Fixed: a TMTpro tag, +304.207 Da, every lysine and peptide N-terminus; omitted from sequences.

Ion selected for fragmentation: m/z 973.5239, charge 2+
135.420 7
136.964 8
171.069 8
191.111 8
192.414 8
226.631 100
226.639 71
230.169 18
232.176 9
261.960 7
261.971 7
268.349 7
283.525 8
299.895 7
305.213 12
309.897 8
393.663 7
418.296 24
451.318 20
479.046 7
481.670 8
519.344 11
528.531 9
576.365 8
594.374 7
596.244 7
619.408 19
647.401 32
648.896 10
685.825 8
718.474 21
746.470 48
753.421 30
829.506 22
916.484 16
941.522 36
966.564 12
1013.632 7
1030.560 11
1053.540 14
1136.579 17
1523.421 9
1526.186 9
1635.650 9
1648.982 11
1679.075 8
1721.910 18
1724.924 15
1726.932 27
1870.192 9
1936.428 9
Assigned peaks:
451.318: y1
753.421: y4
916.484: y5
1053.540: y6
418.296: b1
519.344: b2
576.365: b3
647.401: b4
746.470: b5
1030.560: b7
1136.579: y7-CH4SO
829.506: b6-CH4SO
966.564: b7-CH4SO
619.408: a4
718.474: a5
941.522: p-CH4SO++
305.213: tag ion
Suggested sequence: LTGAVM(ox)HYGNMK
How sure: very high
Alternative assignments: nothing close
Modified residues: oxidation on M6
Molecular formula: C73[13C]14H142N18[15N]4O23S2
Calculated monoisotopic mass: 1945.0411 Da
Matched intensity: 43%
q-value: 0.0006
Observed mass: 1945.033 Da
Residues whose order the peaks leave open: G9-M11

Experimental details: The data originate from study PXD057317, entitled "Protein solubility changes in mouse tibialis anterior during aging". The material is from Mus musculus. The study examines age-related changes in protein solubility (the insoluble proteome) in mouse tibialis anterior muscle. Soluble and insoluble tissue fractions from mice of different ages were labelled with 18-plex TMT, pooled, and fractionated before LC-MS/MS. Recorded for this sample: material: tibialis anterior muscle; fraction: 30. The digestion used trypsin. Spectra were acquired by HCD fragmentation; the instrument was Orbitrap Exploris 480.